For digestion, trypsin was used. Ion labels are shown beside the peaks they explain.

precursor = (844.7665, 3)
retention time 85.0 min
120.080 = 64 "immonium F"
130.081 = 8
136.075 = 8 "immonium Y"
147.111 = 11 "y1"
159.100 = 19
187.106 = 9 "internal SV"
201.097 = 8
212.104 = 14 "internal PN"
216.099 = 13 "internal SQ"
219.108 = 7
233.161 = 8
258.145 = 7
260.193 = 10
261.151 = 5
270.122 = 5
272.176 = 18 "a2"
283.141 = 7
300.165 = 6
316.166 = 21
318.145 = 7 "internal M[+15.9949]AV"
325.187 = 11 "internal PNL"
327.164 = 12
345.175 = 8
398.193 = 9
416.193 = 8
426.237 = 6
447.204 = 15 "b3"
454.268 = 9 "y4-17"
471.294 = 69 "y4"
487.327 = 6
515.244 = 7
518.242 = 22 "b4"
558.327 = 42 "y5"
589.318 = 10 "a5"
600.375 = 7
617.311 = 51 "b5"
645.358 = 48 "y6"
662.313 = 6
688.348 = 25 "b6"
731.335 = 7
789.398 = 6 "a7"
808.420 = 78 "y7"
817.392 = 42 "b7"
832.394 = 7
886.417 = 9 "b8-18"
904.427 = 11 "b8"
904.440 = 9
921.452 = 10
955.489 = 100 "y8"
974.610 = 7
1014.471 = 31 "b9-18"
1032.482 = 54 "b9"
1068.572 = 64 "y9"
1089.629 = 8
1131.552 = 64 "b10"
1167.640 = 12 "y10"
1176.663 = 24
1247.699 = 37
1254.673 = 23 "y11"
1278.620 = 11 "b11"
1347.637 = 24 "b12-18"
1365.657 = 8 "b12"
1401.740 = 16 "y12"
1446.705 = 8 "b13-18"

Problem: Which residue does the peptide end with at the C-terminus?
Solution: Lysine, written K.

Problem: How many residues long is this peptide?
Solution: It has 22 residues.

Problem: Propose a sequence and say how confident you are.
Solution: WIM[+15.9949]AVAESQVFSVLFYSSPNLK, fairly high, 95%

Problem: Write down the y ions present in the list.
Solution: y1, y4, y5, y6, y7, y8, y9, y10, y11 and y12.

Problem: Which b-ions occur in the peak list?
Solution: b3, b4, b5, b6, b7, b8, b9, b10, b11 and b12.

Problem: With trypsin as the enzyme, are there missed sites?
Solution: Missed sites: 0.